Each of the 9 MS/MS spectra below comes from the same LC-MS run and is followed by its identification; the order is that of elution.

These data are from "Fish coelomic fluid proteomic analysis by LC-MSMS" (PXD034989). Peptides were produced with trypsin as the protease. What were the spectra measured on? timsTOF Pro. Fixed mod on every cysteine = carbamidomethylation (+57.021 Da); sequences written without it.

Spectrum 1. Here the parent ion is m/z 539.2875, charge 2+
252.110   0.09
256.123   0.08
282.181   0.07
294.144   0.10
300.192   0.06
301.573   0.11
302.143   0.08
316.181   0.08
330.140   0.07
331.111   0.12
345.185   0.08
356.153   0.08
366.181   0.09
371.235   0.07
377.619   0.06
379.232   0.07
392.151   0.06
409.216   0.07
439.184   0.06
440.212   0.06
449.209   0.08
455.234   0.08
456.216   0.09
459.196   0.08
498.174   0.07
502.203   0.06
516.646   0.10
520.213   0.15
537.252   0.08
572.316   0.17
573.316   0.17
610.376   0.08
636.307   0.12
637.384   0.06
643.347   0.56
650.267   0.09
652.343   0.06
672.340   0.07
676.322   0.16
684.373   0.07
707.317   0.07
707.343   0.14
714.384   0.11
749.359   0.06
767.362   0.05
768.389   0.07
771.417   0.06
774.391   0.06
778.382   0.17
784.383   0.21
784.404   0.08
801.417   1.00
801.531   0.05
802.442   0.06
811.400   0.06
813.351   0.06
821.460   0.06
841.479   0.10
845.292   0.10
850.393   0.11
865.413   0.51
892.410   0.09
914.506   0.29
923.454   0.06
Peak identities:
537.25: y4
636.31: y5
707.34: y6
778.38: y7
865.41: y8
300.19: b3
371.24: b4
345.19: y3-CH4SO
392.15: y3-NH3
520.21: y4-NH3
643.35: y6-CH4SO
714.38: y7-CH4SO
801.42: y8-CH4SO
282.18: b3-H2O
Match: VLSAAVQSM(ox)R
Certainty: 0.99

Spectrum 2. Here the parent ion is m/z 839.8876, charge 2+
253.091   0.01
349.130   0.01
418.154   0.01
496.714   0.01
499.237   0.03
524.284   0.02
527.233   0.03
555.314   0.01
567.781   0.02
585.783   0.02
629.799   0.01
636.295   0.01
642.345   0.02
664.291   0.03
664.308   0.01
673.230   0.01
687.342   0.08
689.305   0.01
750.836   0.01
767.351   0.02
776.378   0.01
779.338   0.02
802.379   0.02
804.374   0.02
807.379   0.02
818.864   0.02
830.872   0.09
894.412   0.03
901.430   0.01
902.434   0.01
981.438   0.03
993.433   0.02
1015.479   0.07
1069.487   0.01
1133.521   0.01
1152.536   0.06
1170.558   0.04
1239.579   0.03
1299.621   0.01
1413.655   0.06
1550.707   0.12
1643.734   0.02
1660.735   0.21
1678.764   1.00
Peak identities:
524.28: y4
687.34: y5
802.38: y6
901.43: y7
1015.48: y8
1152.54: y9
1299.62: y10
1413.66: y11
1550.71: y12
804.37: y13++
527.23: b5
664.29: b6
496.71: b9++
499.24: y8-H2O++
567.78: y9-H2O++
767.35: y12-NH3++
636.30: a6
830.87: p-H2O++
1678.76: p
Match: AGHNFHNVDYSYVR
Certainty: 0.99

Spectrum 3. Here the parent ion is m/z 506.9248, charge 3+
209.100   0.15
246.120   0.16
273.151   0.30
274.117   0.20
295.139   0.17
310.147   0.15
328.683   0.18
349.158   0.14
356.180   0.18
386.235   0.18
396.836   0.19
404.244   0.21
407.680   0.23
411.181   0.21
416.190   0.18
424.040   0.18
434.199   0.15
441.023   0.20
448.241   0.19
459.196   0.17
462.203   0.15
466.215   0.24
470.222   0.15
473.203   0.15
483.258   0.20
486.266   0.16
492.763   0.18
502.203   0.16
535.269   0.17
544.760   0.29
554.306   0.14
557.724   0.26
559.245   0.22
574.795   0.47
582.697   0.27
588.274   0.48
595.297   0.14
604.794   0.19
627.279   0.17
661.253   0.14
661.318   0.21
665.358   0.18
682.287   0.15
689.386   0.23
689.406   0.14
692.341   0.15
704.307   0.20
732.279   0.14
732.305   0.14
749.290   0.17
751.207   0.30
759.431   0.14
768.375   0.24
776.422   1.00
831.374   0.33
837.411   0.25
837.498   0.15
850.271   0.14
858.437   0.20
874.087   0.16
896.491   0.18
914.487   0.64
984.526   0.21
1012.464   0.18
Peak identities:
404.24: y4
689.41: y6
776.42: y7
984.53: y9
492.76: y9++
273.15: y3-H2O
386.24: y4-H2O
448.24: y8-H2O++
588.27: b6-H2O
459.20: SYAH internal
486.27: SWVL internal
Match: NAVSYAHSWVLSGK
Certainty: 0.90

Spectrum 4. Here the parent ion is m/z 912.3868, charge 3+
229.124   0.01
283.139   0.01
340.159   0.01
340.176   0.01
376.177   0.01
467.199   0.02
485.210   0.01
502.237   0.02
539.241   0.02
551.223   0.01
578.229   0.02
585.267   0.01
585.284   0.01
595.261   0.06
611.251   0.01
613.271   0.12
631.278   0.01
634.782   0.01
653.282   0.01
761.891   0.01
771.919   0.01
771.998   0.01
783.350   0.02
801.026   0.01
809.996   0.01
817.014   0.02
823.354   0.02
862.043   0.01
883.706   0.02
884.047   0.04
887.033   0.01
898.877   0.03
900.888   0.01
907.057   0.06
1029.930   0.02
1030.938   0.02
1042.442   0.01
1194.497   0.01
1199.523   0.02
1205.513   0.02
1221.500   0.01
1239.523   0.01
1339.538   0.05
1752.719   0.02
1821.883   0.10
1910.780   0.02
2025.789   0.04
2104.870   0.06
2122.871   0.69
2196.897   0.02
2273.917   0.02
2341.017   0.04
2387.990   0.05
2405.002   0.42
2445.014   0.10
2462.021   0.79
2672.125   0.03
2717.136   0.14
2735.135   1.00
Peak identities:
376.18: y3
539.24: y4
653.28: y5
1042.44: y8
1339.54: y10
898.88: y15++
1910.78: y16
2025.79: y17
2122.87: y18
2405.00: y21
2462.02: y22
485.21: b5
613.27: b6
2196.90: b20
2104.87: y18-H2O
2387.99: y21-NH3
1194.50: y21-NH3++
2445.01: y22-NH3
467.20: b5-H2O
595.26: b6-H2O
2735.14: p
283.14: PGQ internal
340.16: GPGQ internal
Match: SWGPGQPDNTGGIEHCLEM(ox)NYNDK
Certainty: 0.99

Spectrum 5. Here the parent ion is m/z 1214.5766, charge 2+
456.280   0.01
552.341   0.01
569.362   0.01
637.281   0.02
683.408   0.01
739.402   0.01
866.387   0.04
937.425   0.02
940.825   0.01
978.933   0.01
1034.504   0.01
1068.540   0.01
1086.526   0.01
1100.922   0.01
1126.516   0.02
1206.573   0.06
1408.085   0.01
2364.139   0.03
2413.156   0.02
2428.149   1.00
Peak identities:
637.28: y5
866.39: y7
937.43: y8
456.28: b4
569.36: b5
683.41: b6
552.34: b5-NH3
2428.15: p
Match: LTQLINDM(ox)SASITSATQDM(ox)VEK
Certainty: 0.90

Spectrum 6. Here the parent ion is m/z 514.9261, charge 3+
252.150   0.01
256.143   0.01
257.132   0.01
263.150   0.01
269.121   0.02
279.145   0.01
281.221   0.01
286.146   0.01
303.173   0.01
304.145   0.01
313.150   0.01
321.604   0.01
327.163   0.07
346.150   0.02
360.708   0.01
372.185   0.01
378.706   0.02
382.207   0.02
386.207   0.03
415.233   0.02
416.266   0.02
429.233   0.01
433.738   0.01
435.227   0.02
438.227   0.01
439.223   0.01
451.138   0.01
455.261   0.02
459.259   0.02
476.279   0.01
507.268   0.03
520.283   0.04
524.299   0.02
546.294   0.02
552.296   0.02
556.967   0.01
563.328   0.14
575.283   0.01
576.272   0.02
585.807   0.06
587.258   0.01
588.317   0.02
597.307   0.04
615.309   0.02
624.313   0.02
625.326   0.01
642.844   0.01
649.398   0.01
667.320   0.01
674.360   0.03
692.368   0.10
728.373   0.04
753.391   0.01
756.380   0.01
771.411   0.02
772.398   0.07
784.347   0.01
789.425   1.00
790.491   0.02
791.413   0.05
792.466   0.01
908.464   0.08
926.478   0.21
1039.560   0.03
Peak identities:
303.17: y2
416.27: y3
563.33: y4
692.37: y5
789.43: y6
926.48: y7
1039.56: y8
520.28: y8++
585.81: y9++
728.37: y12++
286.15: y2-NH3
546.29: y4-NH3
674.36: y5-H2O
771.41: y6-H2O
772.40: y6-NH3
386.21: y6-H2O++
908.46: y7-H2O
415.23: GLML internal
615.31: PEFLQ internal
Match: SDGLMLHPEFLQR
Certainty: 0.99

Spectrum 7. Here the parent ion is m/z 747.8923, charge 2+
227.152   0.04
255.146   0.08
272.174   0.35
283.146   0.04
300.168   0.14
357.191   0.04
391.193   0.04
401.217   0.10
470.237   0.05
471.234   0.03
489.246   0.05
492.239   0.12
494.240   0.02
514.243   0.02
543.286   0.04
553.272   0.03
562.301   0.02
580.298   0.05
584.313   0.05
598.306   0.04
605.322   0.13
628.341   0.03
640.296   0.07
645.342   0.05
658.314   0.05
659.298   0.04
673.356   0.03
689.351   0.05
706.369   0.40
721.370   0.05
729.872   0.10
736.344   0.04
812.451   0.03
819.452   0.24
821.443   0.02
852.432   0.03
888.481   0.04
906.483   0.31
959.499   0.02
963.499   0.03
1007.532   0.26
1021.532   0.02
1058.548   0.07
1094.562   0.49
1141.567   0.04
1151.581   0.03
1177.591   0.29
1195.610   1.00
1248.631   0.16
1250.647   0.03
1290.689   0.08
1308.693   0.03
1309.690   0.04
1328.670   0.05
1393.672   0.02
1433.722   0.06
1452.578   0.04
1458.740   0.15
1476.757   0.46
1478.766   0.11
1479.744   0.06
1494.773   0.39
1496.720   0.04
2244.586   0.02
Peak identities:
391.19: y3
492.24: y4
605.32: y5
706.37: y6
819.45: y7
906.48: y8
1007.53: y9
1094.56: y10
1195.61: y11
598.31: y11++
1308.69: y12
300.17: b2
401.22: b3
888.48: y8-H2O
1177.59: y11-H2O
1290.69: y12-H2O
470.24: b4-H2O
658.31: b6-H2O
272.17: a2
1494.77: p
1309.69: y12 13C
Match: WLTSTSLTLTSER
Certainty: 0.99

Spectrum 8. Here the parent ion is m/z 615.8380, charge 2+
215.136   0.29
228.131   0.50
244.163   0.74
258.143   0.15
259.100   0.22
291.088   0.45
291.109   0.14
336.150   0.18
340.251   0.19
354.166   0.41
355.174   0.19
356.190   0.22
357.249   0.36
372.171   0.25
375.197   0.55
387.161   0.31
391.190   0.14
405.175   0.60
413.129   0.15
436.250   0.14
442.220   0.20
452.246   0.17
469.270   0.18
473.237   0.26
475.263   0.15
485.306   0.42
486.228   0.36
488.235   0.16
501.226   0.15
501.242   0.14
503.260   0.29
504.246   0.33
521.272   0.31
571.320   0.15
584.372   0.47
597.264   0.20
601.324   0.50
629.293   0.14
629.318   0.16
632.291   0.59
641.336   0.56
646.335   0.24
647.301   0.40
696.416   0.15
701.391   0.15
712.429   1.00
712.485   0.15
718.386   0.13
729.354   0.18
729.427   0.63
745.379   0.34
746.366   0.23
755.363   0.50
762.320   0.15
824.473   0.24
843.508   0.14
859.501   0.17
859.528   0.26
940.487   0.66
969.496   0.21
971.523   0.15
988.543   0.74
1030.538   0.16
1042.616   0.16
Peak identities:
244.16: y2
357.25: y3
485.31: y4
584.37: y5
712.43: y6
859.50: y7
988.54: y8
372.17: b3
647.30: b5
746.37: b6
971.52: y8-NH3
354.17: b3-H2O
501.23: b4-H2O
629.29: b5-H2O
729.35: b6-NH3
969.50: b8-H2O
215.14: a2
356.19: QVQ internal
375.20: FQV internal
387.16: EFQ-H2O internal
405.18: EFQ internal
469.27: QVQI internal
503.26: FQVQ internal
504.25: EFQV internal
Match: EIEFQVQIPK
Certainty: 0.99

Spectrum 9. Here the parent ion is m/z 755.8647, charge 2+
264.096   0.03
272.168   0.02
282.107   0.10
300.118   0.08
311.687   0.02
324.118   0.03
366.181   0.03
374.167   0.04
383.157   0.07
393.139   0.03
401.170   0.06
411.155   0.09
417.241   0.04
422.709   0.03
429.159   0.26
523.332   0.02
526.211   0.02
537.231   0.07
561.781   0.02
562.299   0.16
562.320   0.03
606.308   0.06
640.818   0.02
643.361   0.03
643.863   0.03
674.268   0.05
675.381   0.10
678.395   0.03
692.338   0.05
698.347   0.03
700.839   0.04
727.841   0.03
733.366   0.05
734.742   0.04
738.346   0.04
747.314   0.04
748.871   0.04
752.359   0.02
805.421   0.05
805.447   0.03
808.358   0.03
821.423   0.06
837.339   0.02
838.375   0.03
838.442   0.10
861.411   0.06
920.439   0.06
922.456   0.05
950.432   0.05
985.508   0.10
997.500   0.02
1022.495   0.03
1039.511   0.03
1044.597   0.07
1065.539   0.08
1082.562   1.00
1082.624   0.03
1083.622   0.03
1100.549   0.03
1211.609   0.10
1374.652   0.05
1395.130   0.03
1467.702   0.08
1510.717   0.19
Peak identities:
562.30: y5
675.38: y6
838.44: y7
985.51: y8
1082.56: y9
1211.61: y10
606.31: y10++
698.35: y12++
300.12: b3
429.16: b4
526.21: b5
821.42: y7-NH3
1065.54: y9-NH3
640.82: y11-H2O++
282.11: b3-H2O
1510.72: p
374.17: EPF internal
537.23: EPFY internal
692.34: PFYLGN internal
Match: DPSEPFYLGNIMK
Certainty: 0.99